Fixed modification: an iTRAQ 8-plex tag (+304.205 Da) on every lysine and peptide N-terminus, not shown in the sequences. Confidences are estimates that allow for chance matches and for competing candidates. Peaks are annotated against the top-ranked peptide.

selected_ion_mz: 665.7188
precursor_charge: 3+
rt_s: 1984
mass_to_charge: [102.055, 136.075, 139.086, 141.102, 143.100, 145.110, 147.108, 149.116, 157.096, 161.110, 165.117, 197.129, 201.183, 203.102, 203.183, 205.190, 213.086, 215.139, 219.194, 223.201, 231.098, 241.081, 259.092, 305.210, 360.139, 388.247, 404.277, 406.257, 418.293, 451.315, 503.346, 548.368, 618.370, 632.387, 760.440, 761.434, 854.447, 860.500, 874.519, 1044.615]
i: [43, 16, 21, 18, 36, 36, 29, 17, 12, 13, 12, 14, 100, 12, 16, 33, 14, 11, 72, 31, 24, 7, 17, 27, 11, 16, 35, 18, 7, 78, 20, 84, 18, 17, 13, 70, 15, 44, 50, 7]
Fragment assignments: 451.315 [y1 +K], 548.368 [y2 +P], 404.277 [b1 +V], 503.346 [b2 +V], 632.387 [b3 +E], 761.434 [b4 +E], 874.519 [b5 +I], 760.440 [y4-H2O], 360.139 [internal-TEE], 102.055 [imm. E], 305.210 [tag ion]
Rank 1: VVEEIITEETPK
Probability correct: 0.99
Alternative assignments: none in contention
Modified residues: only the fixed ones | Calculated monoisotopic mass: 1994.1397 Da | Error: -2.6 ppm | Matched intensity: 39% | Cleavages seen: 7 of 11 | Precursor neutral mass: 1994.135 Da | Order not fixed by the main ion series: I6-T10

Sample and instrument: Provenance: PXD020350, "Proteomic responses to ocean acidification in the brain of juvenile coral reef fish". Source organism: Acanthochromis polyacanthus. Recorded for this sample: material: whole brain; time: juvenile, 5 weeks old; extract: protein, tryptic peptides, SCX fractionated; mixed channels: control and elevated CO2 (short-term, long-term, inter-generational) for sensitive and tolerant parental phenotypes. Digestion: trypsin. These spectra were measured on Q Exactive HF.